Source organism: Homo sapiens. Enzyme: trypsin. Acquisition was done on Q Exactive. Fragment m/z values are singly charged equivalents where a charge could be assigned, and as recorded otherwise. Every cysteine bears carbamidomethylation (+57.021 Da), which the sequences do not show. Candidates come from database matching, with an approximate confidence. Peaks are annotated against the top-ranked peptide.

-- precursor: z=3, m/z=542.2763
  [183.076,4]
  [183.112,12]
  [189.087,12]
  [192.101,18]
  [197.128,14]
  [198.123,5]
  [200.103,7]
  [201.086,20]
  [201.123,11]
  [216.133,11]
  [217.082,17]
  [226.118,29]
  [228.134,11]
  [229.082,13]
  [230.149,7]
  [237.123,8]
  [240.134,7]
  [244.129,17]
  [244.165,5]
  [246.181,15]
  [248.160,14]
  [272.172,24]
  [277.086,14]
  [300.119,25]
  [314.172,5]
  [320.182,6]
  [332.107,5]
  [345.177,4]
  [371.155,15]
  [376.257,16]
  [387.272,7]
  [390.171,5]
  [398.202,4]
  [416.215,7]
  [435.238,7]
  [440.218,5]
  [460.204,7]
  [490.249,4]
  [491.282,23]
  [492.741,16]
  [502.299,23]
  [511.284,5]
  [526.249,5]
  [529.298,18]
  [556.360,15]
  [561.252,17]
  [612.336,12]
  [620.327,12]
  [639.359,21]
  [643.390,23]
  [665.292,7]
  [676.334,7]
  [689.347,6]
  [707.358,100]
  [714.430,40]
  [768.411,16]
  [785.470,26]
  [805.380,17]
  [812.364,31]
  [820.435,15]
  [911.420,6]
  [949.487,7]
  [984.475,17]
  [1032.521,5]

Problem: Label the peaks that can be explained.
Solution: 248.160 = y2 +TK, 376.257 = y3 +K, 491.282 = y4 +D, 620.327 = y5 +E, 707.358 = y6 +S, 820.435 = y7 +I, 949.487 = y8 +E, 216.133 = b2 +SK, 416.215 = b4 +AE, 529.298 = b5 +L, 676.334 = b6 +M(ox), 805.380 = b7 +E, 230.149 = y2-18, 689.347 = y6-18, 345.177 = y6-18^2+, 1032.521 = y9-64, 198.123 = b2-18, 398.202 = b4-18, 511.284 = b5-18, 612.336 = b6-64, 314.172 = int AEL, 332.107 = int SED, 390.171 = int ELM(ox), 460.204 = int SEDK

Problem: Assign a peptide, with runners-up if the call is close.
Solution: SKAELM(ox)EISEDKTK
Certainty: 0.99

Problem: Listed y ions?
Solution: y2, y3, y4, y5, y6, y7 and y8.